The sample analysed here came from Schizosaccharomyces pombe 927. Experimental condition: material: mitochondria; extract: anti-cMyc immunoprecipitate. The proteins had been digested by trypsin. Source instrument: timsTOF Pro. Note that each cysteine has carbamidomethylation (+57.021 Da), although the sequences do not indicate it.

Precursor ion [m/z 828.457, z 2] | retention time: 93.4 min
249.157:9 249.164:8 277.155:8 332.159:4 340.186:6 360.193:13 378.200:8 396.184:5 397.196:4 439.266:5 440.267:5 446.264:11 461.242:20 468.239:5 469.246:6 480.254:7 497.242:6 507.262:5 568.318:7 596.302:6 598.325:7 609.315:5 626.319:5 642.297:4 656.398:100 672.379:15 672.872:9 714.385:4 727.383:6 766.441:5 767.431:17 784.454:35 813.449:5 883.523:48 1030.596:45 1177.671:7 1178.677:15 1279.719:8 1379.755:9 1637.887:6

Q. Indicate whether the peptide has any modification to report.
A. Negative.

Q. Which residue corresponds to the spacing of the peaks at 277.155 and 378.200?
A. The residue matching the gap of 101.045 is threonine (T), residue mass 101.048.

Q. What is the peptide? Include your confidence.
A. YLTTFFVQPLEVAK
Match probability: 0.99

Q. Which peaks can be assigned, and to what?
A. [(249.16, "a2"), (277.16, "b2"), (340.19, "int PLE"), (360.19, "b3-H2O"), (378.20, "b3"), (446.26, "y4"), (461.24, "b4-H2O"), (497.24, "int TTFF"), (598.33, "a5"), (626.32, "b5"), (656.40, "y6"), (766.44, "y7-H2O"), (767.43, "y7-NH3"), (784.45, "y7"), (883.52, "y8"), (1030.60, "y9"), (1177.67, "y10"), (1379.76, "y12")]